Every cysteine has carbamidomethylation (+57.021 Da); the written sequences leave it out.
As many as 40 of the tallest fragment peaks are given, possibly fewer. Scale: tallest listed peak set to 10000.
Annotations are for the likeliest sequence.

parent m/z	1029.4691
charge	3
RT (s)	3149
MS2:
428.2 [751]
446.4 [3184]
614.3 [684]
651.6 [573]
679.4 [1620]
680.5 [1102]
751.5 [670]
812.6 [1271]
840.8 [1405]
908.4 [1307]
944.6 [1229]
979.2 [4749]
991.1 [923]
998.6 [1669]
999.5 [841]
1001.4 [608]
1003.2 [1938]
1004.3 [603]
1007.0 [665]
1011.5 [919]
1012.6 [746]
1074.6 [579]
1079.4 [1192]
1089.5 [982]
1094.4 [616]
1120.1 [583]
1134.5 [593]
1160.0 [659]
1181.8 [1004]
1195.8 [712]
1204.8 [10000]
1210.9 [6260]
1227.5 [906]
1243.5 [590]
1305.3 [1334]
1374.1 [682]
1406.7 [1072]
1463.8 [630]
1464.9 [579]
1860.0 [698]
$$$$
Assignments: 614.3 = y(13)++, 651.6 = a(8), 679.4 = b(8), 812.6 = y(17)++, 840.8 = y(18)++, 944.6 = y(10), 979.2 = b(21)++, 998.6 = b(22)-H2O++ or y(21)-NH3++, 1007.0 = y(21)++, 1074.6 = b(12), 1195.8 = y(25)-H2O++, 1204.8 = y(25)++, 1227.5 = y(13), 1374.1 = y(29)++, 1406.7 = b(15), 1463.8 = b(16), 1464.9 = b(16) 13C, 1860.0 = b(20)
Top candidate: GLP[Oxidation]GPP[Oxidation]GAP[Oxidation]GPQGFQGPP[Oxidation]GEPGEP[Oxidation]GGSGPM[Oxidation]GPR
Match confidence: 30%
Alternatives: anything else [70%]
Precursor neutral mass: 3085.385 Da

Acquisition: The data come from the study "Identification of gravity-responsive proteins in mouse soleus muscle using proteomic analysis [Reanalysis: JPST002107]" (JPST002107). Sample source (organism): Mus musculus. Recorded for this sample: strain: C57BL/6J; material: soleus muscle; treatment: hypergravity. The proteins were cleaved with trypsin. Spectra from LTQ Orbitrap Elite. Fragment tolerance: 0.5 m/z.